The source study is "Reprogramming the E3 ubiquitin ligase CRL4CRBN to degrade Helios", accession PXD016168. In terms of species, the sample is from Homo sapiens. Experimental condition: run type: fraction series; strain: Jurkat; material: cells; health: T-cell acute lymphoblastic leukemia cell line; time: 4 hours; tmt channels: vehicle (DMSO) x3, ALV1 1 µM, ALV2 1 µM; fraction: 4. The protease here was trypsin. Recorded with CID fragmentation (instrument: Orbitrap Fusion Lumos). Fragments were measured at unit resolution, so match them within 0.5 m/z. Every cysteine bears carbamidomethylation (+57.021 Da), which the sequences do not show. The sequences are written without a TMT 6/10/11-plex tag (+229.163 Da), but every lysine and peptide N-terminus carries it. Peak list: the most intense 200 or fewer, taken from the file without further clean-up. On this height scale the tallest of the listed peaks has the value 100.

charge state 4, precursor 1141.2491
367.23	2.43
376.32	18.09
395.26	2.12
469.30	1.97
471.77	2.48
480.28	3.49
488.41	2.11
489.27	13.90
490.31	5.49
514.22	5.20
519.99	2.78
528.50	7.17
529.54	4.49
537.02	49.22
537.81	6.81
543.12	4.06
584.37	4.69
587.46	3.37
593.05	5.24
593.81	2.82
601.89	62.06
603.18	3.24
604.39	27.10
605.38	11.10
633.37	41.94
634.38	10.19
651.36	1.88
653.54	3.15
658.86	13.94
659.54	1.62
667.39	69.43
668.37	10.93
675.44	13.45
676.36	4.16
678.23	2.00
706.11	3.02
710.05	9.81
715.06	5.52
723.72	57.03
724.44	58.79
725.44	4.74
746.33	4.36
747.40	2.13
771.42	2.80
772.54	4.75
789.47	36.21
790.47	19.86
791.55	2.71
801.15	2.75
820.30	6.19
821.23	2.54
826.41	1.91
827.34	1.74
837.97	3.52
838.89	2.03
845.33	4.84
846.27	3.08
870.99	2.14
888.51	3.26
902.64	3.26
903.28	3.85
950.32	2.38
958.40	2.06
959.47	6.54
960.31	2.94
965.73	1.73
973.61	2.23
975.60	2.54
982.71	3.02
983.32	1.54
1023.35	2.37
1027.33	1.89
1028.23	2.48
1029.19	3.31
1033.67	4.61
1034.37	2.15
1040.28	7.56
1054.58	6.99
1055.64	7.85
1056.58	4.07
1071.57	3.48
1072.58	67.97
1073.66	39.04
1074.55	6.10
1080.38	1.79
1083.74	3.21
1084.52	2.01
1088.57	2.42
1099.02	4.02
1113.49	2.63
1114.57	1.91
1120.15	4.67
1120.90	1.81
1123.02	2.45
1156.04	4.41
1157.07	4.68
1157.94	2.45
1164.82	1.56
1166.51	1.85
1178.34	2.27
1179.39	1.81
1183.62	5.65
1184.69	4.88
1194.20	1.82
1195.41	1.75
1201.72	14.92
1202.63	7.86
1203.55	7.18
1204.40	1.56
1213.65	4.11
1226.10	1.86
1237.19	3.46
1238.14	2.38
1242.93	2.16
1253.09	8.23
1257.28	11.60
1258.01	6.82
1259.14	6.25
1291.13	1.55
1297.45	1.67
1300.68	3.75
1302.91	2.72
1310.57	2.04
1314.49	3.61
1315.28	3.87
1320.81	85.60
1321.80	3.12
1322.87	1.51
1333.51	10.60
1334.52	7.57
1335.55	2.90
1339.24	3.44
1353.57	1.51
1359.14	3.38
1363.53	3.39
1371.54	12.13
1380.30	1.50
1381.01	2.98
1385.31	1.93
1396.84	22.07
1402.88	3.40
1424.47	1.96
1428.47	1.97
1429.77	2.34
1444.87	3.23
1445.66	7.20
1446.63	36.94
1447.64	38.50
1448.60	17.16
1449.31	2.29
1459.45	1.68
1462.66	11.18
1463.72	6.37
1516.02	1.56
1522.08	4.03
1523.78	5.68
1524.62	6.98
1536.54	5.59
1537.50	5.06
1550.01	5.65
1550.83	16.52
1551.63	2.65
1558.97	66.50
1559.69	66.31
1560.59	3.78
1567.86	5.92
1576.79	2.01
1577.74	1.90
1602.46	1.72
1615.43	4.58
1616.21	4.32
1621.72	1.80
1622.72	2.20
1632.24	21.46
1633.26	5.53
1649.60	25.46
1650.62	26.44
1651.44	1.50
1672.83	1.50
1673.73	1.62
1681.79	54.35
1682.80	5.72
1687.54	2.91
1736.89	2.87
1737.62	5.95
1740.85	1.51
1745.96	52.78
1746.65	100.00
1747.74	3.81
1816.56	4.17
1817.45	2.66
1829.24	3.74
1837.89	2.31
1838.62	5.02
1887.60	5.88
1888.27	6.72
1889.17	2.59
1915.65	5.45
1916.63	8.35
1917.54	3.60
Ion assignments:
- y1 +K, 376.32
- y2 +L, 489.27
- y3 +D, 604.39
- y4 +A, 675.44
- y5 +N, 789.47
- y6 +V, 888.51
- y7 +S, 975.60
- y8 +P, 1072.58
- y9 +E, 1201.72
- y10 +V, 1300.68
- y11 +E, 1429.77
- y25^2, 1558.97
- y31^2, 1916.63
- b1 +H, 367.23
- b2 +F, 514.22
- b5 +SED, 845.33
- b6 +N, 959.47
- b8^2 +NE, 601.89
- b9 +M, 1333.51
- b9^2, 667.39
- b10 +I, 1446.63
- b10^2, 723.72
- b27^2, 1745.96
- y5-H2O, 771.42
- y8-H2O, 1054.58
- y9-H2O, 1183.62
- y8^2 or b7^2, 537.02
- y22-NH3^2 or y22-H2O^2, 1371.54
- y2 iso1, 490.31
- y3 iso1, 605.38
- y4 iso1, 676.36
- y5 iso1, 790.47
- b5 iso1, 846.27
- b6 iso1, 960.31
- y8 iso1, 1073.66
- y9-H2O iso1, 1184.69
- b9 iso1, 1334.52
- b10 iso1, 1447.64
Peptide call: HFSEDNNEMIPMECDSFCSDQNESEVEPSVNADLK (very strong, 99%)
Theoretical neutral mass: 4560.9708 Da
Share of listed intensity explained: 42%
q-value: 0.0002
Species: Homo sapiens
Observed mass: 4560.967 Da
Order not fixed by the main ion series: S3-E4, N7-E8, P11-S24